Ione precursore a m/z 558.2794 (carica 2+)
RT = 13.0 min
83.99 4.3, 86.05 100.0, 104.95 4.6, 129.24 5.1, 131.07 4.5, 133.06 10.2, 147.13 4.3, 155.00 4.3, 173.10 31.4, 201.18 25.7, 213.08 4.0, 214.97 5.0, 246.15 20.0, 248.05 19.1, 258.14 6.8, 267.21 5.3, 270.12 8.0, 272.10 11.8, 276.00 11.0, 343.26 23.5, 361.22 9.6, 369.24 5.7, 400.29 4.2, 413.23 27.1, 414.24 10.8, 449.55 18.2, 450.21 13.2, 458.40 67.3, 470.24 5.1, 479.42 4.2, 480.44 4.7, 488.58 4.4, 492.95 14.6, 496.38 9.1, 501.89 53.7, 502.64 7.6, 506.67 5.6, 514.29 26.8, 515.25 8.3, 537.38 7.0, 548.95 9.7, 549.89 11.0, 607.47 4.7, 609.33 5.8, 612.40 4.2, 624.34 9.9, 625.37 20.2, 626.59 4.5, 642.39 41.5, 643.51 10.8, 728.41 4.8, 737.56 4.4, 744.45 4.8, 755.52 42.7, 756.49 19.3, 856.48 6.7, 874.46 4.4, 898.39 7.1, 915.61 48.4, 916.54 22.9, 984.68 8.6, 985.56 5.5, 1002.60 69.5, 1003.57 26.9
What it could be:
* ISC[Carbamidomethyl]IQTHEK (99%)
PTMs: carbamidomethylation on C3
Monoisotopic mass: 1114.5441 Da
Precursor error: +0.1 ppm
Intensity explained: 62%
Bonds covered: 7 of 8
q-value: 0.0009
Precursor neutral mass: 1114.544 Da
Order not fixed by the main ion series: H7-E8
Fragment assignments: {"y(8)": 1002.60, "y(7)^2": 458.40, "y(8)^2": 501.89, "y(7)": 915.61, "y(6)": 755.52, "y(5)": 642.39, "a(2)": 173.10, "y(3)": 413.23, "y(8) 13C": 1003.57, "y(4)": 514.29, "b(2)": 201.18, "b(3)-18": 343.26, "y(7) 13C": 916.54, "y(5)-17": 625.37, "y(6) 13C": 756.49, "y(8)-18^2": 492.95, "y(5) 13C": 643.51, "y(5)-18": 624.34, "b(3)": 361.22, "y(4)-18": 496.38, "y(4) 13C": 515.25, "y(7)-17": 898.39, "y(1)-18": 129.24, "y(6)-18": 737.56, "y(1)": 147.13}

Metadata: organism=Toxoplasma gondii. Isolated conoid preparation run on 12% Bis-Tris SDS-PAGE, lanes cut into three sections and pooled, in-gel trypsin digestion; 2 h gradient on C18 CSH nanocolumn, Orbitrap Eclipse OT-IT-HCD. Peptides were generated by digestion with trypsin. Acquired on Orbitrap Eclipse. Fragments were measured at unit resolution, so match them within 0.5 m/z.